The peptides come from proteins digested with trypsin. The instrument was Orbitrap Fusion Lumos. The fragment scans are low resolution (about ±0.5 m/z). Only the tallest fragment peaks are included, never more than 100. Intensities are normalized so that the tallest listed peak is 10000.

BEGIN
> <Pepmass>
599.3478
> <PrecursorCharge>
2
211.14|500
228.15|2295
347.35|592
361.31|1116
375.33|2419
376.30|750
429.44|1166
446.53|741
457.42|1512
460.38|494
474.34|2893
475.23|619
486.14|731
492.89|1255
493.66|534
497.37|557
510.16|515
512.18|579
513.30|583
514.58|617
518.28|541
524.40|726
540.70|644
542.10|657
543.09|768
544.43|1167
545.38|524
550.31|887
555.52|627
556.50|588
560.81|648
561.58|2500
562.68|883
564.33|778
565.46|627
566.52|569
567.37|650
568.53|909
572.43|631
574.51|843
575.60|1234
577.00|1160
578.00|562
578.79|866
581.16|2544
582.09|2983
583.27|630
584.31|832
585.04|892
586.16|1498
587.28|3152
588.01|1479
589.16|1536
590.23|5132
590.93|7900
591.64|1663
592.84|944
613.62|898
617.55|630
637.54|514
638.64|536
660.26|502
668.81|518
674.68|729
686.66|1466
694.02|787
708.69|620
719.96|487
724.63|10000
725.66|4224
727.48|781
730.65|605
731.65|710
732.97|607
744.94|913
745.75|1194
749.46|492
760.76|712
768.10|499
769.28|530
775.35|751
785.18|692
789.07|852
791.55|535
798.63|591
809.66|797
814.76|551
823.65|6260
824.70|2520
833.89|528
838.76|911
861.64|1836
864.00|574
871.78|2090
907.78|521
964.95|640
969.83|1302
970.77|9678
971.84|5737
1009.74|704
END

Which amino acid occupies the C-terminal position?
Lysine, K.

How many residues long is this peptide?
Residues: 10.

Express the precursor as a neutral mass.
With 1.00728 as the proton mass, (m/z − 1.00728) × 2 = 1196.681 Da.

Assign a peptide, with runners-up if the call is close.
1. LNFVYTLLSK, probability 0.99

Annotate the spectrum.
228.15 b2 | 375.33 b3 | 376.30 b3 M+1 | 457.42 b4-NH3 | 460.38 y4 | 474.34 b4 | 475.23 b4 M+1 | 544.43 y5-NH3 | 545.38 y5-NH3 M+1 | 561.58 y5 | 562.68 y5 M+1 | 590.23 p-H2O²⁺ | 637.54 b5 | 724.63 y6 | 725.66 y6 M+1 | 823.65 y7 | 824.70 y7 M+1 | 970.77 y8 | 971.84 y8 M+1

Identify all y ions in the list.
y4, y5, y6, y7 and y8.

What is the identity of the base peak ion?
You are looking at y6 at m/z 724.63, which corresponds to the last 6 residues (YTLLSK), charge 1+.